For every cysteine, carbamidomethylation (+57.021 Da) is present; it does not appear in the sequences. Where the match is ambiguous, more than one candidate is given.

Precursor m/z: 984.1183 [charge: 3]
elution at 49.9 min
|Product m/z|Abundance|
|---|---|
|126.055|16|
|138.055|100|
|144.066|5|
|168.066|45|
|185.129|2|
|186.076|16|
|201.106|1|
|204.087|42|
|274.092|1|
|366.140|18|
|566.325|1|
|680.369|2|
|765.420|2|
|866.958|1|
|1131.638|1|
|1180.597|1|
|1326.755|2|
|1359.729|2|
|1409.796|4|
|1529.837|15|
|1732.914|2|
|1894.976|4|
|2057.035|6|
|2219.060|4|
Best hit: no peptide assigned

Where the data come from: The proteins underwent trypsin digestion. Data were collected with HCD fragmentation on Q Exactive.